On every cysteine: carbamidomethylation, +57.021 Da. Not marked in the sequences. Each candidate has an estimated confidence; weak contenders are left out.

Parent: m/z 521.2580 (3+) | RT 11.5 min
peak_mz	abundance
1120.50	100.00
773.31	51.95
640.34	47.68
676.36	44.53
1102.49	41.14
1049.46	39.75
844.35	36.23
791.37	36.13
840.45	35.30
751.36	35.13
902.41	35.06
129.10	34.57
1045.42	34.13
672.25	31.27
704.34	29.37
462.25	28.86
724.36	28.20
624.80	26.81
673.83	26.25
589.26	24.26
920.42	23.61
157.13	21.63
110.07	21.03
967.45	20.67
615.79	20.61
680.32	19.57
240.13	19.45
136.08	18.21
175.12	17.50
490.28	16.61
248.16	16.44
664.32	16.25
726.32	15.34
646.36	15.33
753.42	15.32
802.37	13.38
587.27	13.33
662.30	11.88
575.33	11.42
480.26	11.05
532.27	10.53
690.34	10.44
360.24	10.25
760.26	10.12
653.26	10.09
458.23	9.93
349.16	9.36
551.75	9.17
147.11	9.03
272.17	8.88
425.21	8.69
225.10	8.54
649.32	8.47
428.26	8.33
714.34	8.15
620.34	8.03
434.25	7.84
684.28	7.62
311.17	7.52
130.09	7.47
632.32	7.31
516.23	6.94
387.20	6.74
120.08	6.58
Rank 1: ALEKAEEDGEEITK (0.99)
Modified residues: none; Formula: C65H108N16O28; Matched intensity: 40%; Cleavages seen: 9 of 13; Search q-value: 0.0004; Precursor neutral mass: 1560.752 Da
Assigned peaks:
y1-H2O	129.10
y1-NH3	130.09
y1	147.11
a2	157.13
y2	248.16
int(EKAE)	458.23
y4	490.28
y9-H2O²⁺	516.23
y10-H2O²⁺	551.75
y11-H2O²⁺	615.79
y11²⁺	624.80
y6	676.36
y12-H2O²⁺	680.32
y7	791.37
y8-H2O	902.41
y8	920.42
y9	1049.46
y10-H2O	1102.49
y10	1120.50

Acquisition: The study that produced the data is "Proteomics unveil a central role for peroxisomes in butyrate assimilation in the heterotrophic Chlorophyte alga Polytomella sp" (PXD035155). The sample under study is from Polytomella sp. SAG 198.80. Sample conditions: strain: SAG 198.80; material: cells; medium: HAP medium with acetate (1 gC/L); time: exponential growth phase. The enzyme used for digestion was trypsin. The spectra were recorded on Q Exactive HF.